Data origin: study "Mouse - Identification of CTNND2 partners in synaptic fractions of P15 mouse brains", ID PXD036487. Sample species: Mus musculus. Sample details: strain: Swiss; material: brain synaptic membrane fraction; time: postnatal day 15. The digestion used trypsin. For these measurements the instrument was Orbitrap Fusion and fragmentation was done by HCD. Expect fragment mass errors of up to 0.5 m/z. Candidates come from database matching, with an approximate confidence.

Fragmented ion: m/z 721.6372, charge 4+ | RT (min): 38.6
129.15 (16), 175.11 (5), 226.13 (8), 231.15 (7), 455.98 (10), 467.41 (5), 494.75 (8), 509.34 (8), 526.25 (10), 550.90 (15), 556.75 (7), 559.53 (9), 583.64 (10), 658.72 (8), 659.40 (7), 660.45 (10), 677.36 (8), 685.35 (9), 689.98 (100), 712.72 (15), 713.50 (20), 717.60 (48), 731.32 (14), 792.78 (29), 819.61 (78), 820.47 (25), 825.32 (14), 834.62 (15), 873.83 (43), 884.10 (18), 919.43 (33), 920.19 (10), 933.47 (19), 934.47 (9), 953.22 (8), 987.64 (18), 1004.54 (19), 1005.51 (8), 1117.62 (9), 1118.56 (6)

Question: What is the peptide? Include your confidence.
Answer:
#1 KHFNTGPKPSSTAAGVSVIATTALDKER (near certain, 99%)

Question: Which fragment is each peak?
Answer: 175.11 = y1; 455.98 = b8^2; 467.41 = y8^2; 494.75 = b15^3; 509.34 = b4-18; 556.75 = b17^3; 559.53 = y10^2; 658.72 = y20^3; 660.45 = y5; 677.36 = b13^2; 685.35 = b6; 731.32 = y6; 825.32 = b17-18^2; 834.62 = b17^2; 873.83 = y26^3; 884.10 = b18^2; 919.43 = y27^3; 933.47 = y8; 934.47 = y8 13C; 987.64 = y20^2; 1004.54 = y9; 1005.51 = y9 13C; 1117.62 = y10; 1118.56 = y10 13C

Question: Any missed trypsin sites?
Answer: Missed after K1 and K26; count 2.

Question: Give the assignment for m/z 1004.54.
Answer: m/z 1004.54 is identified as y9, representing the last 9 residues (ATTALDKER), charge 1+.